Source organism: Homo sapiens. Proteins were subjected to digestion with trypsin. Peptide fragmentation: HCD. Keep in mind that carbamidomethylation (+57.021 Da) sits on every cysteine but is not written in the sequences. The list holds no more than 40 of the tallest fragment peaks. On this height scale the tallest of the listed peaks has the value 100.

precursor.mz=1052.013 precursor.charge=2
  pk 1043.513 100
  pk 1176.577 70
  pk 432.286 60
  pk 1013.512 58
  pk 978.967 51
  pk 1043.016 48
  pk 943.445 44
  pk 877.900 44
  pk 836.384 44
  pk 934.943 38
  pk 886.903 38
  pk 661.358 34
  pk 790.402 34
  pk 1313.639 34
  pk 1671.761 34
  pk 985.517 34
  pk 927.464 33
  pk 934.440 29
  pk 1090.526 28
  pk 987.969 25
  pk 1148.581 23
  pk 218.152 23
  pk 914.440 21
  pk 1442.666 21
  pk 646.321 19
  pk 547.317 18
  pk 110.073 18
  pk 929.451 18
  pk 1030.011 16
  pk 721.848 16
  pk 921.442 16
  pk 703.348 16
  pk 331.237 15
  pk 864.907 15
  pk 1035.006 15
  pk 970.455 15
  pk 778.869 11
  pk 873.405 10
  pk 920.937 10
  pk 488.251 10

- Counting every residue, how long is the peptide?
  Residues: 19.

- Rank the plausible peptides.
  RETTGTGPNVYHENDTIAK
Estimated confidence: confident

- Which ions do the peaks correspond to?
  110.073 immonium H, 218.152 y2, 331.237 y3, 432.286 y4, 488.251 b4, 547.317 y5, 646.321 b6, 661.358 y6, 703.348 b7, 721.848 b13^2, 778.869 b14^2, 790.402 y7, 836.384 b15^2, 877.900 b16-H2O^2, 886.903 b16^2, 914.440 b9, 927.464 y8, 934.440 b17-H2O^2, 934.943 b17-NH3^2, 943.445 b17^2, 970.455 b18-NH3^2, 978.967 b18^2, 985.517 a10, 1013.512 b10, 1043.016 precursor-H2O^2, 1043.513 precursor-NH3^2, 1090.526 y9, 1148.581 a11, 1176.577 b11, 1313.639 b12, 1442.666 b13, 1671.761 b15

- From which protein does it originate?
  Vacuolar protein sorting-associated protein 26B (VPS26B, Q4G0F5), residues 212 to 230.

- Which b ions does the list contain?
  b4, b6, b7, b9, b10, b11, b12, b13, b14, b15, b16, b17 and b18.